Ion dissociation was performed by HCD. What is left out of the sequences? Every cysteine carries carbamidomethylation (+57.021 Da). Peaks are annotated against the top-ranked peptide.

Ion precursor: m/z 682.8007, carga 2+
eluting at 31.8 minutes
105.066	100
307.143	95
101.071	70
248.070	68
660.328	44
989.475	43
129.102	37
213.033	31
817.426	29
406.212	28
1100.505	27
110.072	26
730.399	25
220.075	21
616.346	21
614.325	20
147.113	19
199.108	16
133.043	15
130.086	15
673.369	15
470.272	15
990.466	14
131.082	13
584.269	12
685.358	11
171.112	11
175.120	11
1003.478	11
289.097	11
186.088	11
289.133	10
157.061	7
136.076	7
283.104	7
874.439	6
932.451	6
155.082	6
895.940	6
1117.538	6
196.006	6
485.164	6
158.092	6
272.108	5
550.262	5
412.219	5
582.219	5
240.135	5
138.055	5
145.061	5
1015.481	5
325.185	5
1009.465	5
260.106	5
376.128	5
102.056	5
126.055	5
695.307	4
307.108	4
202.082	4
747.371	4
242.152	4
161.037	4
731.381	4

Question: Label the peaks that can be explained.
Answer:
307.143	y2
101.071	imm Q
248.070	b2
989.475	y10
129.102	y1-H2O
817.426	y8
406.212	y3
1100.505	y11-NH3
730.399	y7
220.075	a2
616.346	y5
147.113	y1
133.043	imm C(cam)
130.086	y1-NH3
673.369	y6
289.097	CQ internal
186.088	QG internal
289.133	y2-H2O
932.451	y9
155.082	GP internal
1117.538	y11
158.092	QG-CO internal
550.262	y11-H2O++
145.061	SG internal
325.185	GGPL internal
260.106	VC internal
376.128	b3
202.082	SGG internal

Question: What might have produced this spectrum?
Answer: SCQGDSGGPLVCK, high, 99%

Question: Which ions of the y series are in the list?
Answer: y1, y2, y3, y5, y6, y7, y8, y9, y10 and y11.